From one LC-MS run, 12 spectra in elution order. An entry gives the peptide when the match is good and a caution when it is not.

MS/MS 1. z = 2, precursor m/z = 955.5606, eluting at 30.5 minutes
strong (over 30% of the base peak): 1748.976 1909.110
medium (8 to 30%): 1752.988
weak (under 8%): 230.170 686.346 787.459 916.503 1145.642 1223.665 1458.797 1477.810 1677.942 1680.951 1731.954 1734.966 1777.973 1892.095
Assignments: y5+ (916.503) | b4+ (1145.642)
Sequence: [+304.2071]-K[+304.2071]QEESVQK[+304.2071] plus a sodium ion in place of a proton (+21.982 Da), site not determined (40%)

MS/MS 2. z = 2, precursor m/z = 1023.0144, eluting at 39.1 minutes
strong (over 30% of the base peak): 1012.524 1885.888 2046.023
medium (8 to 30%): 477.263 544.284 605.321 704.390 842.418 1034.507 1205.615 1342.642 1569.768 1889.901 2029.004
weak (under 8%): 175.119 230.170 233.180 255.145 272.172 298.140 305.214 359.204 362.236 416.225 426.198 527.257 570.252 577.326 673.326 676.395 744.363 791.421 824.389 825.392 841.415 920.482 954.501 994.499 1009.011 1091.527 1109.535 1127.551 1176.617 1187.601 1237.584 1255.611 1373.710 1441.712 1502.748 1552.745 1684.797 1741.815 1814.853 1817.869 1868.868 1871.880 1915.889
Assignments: y1+ +R (175.119) | y2+ +P (272.172) | y3+ +S (359.204) | y4+ +G (416.225) | y5+ +Q (544.284) | y6+ +E (673.326) | y7+ +A (744.363) | y8+ +P (841.415) | y9+ +L (954.501) | b1+ +[+304.2071]-G (362.236) | b2+ +D (477.263) | b3+ +Q (605.321) | b4+ +V (704.390) | b5+ +S (791.421) | b7+ +QN[+0.9840] (1034.507) | b8+ +G (1091.527) | y2-NH3+ (255.145) | y5-NH3+ (527.257) | y8-NH3+ (824.389) | y10-NH3+ (994.499) | y12-NH3+ (1237.584) | a3+ (577.326) | a4+ (676.395) | internal-PAE (298.140) | internal-PAEQ (426.198) | internal-PAEQGS (570.252) | intact tag (305.214)
Sequence: [+304.2071]-GDQVSQN[+0.9840]GLPAEQGSPR (99%)
Error: -0.2 ppm | Stretches of unproven order: Q6-N7

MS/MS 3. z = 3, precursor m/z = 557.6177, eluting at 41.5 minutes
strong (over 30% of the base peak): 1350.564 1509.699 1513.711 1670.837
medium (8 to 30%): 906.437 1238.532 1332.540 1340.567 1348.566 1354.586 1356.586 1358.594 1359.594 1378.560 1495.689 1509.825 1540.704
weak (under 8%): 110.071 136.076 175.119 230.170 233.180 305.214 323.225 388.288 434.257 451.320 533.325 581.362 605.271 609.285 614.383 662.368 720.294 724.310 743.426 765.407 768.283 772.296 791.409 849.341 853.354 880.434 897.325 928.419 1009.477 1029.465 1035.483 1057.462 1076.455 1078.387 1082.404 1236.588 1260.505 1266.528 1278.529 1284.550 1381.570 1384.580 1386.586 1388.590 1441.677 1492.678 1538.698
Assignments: y1+ +K[+304.2071] (451.320) | y2+ +Y (614.383) | y3+ +E (743.426) | y4+ +D[+21.9819] (880.434) | y5+ +E (1009.477) | b1+ +[+304.2071]-E (434.257) | b2+ +V (533.325) | b3+ +E (662.368) | b4+ +E (791.409) | b5+ +D[+21.9819] (928.419) | b6+ +E (1057.462) | a6+ (1029.465) | precursor+ (1670.837) | immonium Y (136.076) | intact tag (305.214)
Sequence: [+304.2071]-EVEEDEYK[+304.2071] with a sodium ion in place of a proton (+21.982 Da); the site is not settled (40%)

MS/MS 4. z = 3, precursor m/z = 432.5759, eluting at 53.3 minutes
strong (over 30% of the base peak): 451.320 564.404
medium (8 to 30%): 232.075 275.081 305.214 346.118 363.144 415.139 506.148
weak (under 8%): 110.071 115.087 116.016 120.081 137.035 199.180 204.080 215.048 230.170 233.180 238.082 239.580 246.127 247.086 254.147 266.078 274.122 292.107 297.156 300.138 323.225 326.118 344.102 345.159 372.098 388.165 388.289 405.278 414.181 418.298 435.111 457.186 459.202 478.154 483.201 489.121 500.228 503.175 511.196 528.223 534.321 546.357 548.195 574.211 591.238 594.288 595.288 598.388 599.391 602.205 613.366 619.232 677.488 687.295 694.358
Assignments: y1+ +K[+304.2071] (451.320) | y2+ +L (564.404) | y3+ +L (677.488) | b2+ +AC[+57.0215] (232.075) | b3+ +N (346.118) | b4+ +C[+57.0215] (506.148) | b5+ +L (619.232) | b4-NH3+ (489.121) | b5-NH3+ (602.205) | a2+ (204.080) | a4+ (478.154) | a5+ (591.238) | internal-C[+57.0215]L-CO (246.127) | internal-C[+57.0215]N-CO (247.086) | internal-C[+57.0215]L (274.122) | internal-C[+57.0215]N (275.081) | internal-NC[+57.0215]L (388.165) | internal-C[+57.0215]NC[+57.0215] (435.111) | internal-C[+57.0215]NC[+57.0215]L (548.195) | intact tag (305.214)
Sequence: AC[+57.0215]NC[+57.0215]LLLK[+304.2071] (99%)
Error: -0.3 ppm | Stretches of unproven order: A1-C2

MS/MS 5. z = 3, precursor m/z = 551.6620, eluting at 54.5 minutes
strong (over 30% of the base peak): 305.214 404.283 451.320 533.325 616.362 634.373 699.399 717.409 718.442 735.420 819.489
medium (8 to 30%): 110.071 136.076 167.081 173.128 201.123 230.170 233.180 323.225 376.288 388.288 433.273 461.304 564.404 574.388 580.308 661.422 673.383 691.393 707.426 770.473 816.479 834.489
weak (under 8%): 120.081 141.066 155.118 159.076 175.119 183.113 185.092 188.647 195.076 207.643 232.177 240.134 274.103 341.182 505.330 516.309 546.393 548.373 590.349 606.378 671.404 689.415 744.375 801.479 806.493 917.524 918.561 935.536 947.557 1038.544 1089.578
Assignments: y1+ +K[+304.2071] (451.320) | y2+ +I (564.404) | y3+ +N[-17.0265] (661.422) | y4+ +G (718.442) | y5+ +T (819.489) | y6+ +V (918.561) | b1+ +[+304.2071]-V (404.283) | b2+ +E (533.325) | b3+ +T (634.373) | b4+ +T (735.420) | b5+ +V (834.489) | b6+ +T (935.536) | b8+ +GN[-17.0265] (1089.578) | y2-H2O+ (546.393) | y5-H2O+ (801.479) | b3-H2O+ (616.362) | b4-H2O+ (717.409) | b5-H2O+ (816.479) | b6-H2O+ (917.524) | a1+ (376.288) | a2+ (505.330) | a3+ (606.378) | a4+ (707.426) | a5+ (806.493) | internal-TG-H2O (141.066) | internal-TG (159.076) | internal-TV-CO (173.128) | internal-TV-H2O (183.113) | internal-TV (201.123) | intact tag (305.214)
Sequence: [+304.2071]-VETTVTGN[-17.0265]IK[+304.2071] (75%)

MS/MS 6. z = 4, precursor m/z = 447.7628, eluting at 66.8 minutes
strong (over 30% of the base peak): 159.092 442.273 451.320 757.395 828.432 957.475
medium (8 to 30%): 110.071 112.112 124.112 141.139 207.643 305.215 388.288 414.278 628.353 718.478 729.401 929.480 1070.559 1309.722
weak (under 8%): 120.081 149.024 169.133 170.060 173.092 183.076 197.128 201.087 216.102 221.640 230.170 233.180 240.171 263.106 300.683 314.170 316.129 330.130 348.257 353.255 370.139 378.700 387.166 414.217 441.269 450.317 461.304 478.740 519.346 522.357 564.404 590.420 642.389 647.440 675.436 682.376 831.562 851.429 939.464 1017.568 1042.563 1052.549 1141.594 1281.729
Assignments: y1+ +K[+304.2071] (451.320) | y2+ +L (564.404) | y3+ +T[-18.0106] (647.440) | y4+ +A (718.478) | y5+ +L (831.562) | b1+ +[+304.2071]-H (442.273) | b1++ (221.640) | b2+ +W (628.353) | b3+ +E (757.395) | b4+ +A (828.432) | b5+ +E (957.475) | b6+ +L (1070.559) | b7+ +A (1141.594) | b5-H2O+ (939.464) | b6-H2O+ (1052.549) | a1+ (414.278) | a3+ (729.401) | a5+ (929.480) | a6+ (1042.563) | internal-T[-18.0106]L-CO (169.133) | internal-EA-CO (173.092) | internal-EA-H2O (183.076) | internal-T[-18.0106]L (197.128) | internal-EA (201.087) | internal-AEL (314.170) | internal-WE (316.129) | internal-EAE (330.130) | internal-WEA (387.166) | immonium H (110.071) | immonium W (159.092) | intact tag (305.215)
Sequence: [+304.2071]-HWEAELAT[-18.0106]LK[+304.2071] (90%)
Error: -0.3 ppm | From protein: Homer protein homolog 1 (Homer1, Q9Z214) | Location: 194-203 | Taxon: Rattus norvegicus | Stretches of unproven order: none

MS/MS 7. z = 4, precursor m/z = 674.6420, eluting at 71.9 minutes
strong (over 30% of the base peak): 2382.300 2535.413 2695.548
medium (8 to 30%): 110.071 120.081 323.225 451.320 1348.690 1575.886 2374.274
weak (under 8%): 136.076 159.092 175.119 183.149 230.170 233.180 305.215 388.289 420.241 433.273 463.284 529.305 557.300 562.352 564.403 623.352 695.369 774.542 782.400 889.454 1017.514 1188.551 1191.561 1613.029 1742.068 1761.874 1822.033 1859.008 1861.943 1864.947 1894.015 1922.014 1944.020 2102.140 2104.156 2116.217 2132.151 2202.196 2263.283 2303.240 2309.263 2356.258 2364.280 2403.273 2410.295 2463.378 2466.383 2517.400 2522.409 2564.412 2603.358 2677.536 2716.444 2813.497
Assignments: y1+ +K[+304.2071] (451.320) | y2+ +I (564.403) | y4+ +PI (774.542) | y5++ +E[+21.9819] (463.284) | y9+ (1613.029) | y10+ +E (1742.068) | y14+ (2116.217) | y15+ +F (2263.283) | b1+ +[+304.2071]-Q (433.273) | b12+ (1922.014) | b14+ +PI (2132.151) | a12+ (1894.015) | a14+ (2104.156) | precursor+ (2695.548) | immonium F (120.081) | intact tag (305.215)
Sequence: [+304.2071]-QFSSAEEAALK[+304.2071]EPIIK[+304.2071], carrying a sodium ion in place of a proton (+21.982 Da) at an undetermined site (40%)

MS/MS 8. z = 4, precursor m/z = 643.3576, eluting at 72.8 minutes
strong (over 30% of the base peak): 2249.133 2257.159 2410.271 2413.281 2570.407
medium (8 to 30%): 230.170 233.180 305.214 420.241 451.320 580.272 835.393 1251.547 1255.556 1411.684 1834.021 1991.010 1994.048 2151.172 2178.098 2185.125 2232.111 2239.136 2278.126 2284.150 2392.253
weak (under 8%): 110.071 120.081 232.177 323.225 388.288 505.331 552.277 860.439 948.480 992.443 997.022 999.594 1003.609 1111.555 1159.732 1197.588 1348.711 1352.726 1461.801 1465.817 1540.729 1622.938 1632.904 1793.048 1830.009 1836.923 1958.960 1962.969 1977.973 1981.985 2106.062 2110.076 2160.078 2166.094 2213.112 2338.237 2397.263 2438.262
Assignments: y1+ +K[+304.2071] (451.320) | y4+ +EFK[+304.2071] (1159.732) | y8+ (1622.938) | y10+ +GI (1793.048) | y13+ +C[+57.0215]PT (2151.172) | b1+ +[+304.2071]-D (420.241) | b2+ +C[+57.0215] (580.272) | b5+ +PTG (835.393) | b6+ +I (948.480) | b10+ (1411.684) | b11+ +E (1540.729) | a2+ (552.277) | precursor+ (2570.407) | immonium F (120.081) | intact tag (305.214)
Sequence: [+304.2071]-DC[+57.0215]PTGILNVDEFK[+304.2071]K[+304.2071] and a sodium ion in place of a proton (+21.982 Da), position not fixed by the fragments (40%)

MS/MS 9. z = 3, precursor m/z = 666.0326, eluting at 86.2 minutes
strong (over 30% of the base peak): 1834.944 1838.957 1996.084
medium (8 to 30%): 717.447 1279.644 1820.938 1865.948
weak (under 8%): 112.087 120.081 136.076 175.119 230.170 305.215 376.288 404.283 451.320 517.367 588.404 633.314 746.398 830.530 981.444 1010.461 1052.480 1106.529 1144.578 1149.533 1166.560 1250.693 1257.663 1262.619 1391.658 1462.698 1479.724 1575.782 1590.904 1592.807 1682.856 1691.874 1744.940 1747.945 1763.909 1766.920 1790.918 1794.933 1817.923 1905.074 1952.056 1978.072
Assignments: no ion series assigned
Sequence: no reliable match

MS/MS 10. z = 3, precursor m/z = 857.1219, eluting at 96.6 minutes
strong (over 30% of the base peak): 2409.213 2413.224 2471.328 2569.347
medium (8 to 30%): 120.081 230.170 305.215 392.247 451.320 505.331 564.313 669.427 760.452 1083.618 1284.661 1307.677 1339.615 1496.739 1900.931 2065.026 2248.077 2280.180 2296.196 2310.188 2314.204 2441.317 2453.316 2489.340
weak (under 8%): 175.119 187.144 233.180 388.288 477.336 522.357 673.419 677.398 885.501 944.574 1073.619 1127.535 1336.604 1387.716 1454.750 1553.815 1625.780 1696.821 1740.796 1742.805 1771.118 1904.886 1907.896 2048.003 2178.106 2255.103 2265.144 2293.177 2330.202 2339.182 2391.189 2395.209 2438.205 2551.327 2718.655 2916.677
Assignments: y1+ +K[+304.2071] (451.320) | y2+ +A (522.357) | y3+ +F (669.427) | y5+ +TD (885.501) | y10+ (1496.739) | y11+ +E (1625.780) | y12+ +A (1696.821) | y16+ (2065.026) | y17+ +L (2178.106) | b1+ +[+304.2071]-S (392.247) | b2+ +L (505.331) | b4+ +PA (673.419) | b5+ +S (760.452) | b7+ +LA (944.574) | b8+ +E (1073.619) | b10+ +PD[+21.9819] (1307.677) | b11+ +F (1454.750) | b12+ +V (1553.815) | b15+ +MTD (1900.931) | b16+ +F (2048.003) | a2+ (477.336) | precursor+ (2569.347) | immonium F (120.081) | intact tag (305.215)
Sequence: [+304.2071]-SLPASLAEPDFVMTDFAK[+304.2071] with a sodium ion in place of a proton (+21.982 Da) (unlocalised) (90%)
From protein: Ubiquitin-like modifier-activating enzyme 1 (Uba1, Q5U300) | Location: 305-322 | Taxon: Rattus norvegicus

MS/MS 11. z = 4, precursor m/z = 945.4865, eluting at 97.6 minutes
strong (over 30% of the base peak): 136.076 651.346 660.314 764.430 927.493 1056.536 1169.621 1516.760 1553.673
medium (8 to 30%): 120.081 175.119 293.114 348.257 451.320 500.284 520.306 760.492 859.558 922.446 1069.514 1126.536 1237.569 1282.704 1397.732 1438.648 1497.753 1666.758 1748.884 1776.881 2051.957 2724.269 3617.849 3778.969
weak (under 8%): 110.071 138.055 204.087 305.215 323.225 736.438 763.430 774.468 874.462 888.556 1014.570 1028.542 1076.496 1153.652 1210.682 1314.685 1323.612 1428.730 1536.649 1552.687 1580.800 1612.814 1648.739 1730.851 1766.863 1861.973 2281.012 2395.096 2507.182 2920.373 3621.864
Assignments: y1+ +R (175.119) | y20+ (2051.957) | y23+ +LDD (2395.096) | y26+ +SEL (2724.269) | y28+ +PV (2920.373) | b5+ (760.492) | b6+ +V (859.558) | immonium H (110.071) | immonium F (120.081) | intact tag (305.215)
Sequence: [+304.2071]-VVSIGVPVSELLDDPSGPAGSLTSVEFC[+57.0215]GGTHLR and a sodium ion in place of a proton (+21.982 Da), position not fixed by the fragments (35%)

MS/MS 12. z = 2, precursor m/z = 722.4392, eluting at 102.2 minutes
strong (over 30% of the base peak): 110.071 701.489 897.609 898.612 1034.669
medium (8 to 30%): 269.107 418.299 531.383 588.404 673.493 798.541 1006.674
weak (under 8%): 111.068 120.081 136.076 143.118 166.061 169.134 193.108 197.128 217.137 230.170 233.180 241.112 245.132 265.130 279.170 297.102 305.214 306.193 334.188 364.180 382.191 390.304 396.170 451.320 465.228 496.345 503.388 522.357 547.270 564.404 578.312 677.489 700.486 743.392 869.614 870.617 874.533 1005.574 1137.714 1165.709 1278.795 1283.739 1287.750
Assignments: y2+ +LF (279.170) | y4+ +HM (547.270) | y6+ +PV (743.392) | b1+ +[+304.2071]-L (418.299) | b2+ +I (531.383) | b3+ +G (588.404) | b4+ +L (701.489) | b5+ +P (798.541) | b6+ +V (897.609) | b7+ +H (1034.669) | b8+ +M (1165.709) | b9+ +L (1278.795) | a1+ (390.304) | a2+ (503.388) | a4+ (673.493) | a6+ (869.614) | a7+ (1006.674) | a8+ (1137.714) | internal-PV-CO (169.134) | internal-PV (197.128) | internal-ML-CO (217.137) | internal-HM-CO (241.112) | internal-ML (245.132) | internal-HM (269.107) | internal-PVH (334.188) | internal-HML (382.191) | internal-PVHM (465.228) | internal-PVHML (578.312) | immonium H (110.071) | immonium F (120.081) | intact tag (305.214)
Sequence: [+304.2071]-LIGLPVHMLF (99%)
Error: -0.4 ppm | Stretches of unproven order: none

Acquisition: In terms of species, the sample is from Rattus norvegicus. Sample conditions: material: hippocampus; time: aged (70 weeks old at start); tmt mix: ethanol gavage and water gavage rats; fraction: 4. The proteins had been digested by trypsin. Measurements were performed with Q Exactive HF as the instrument.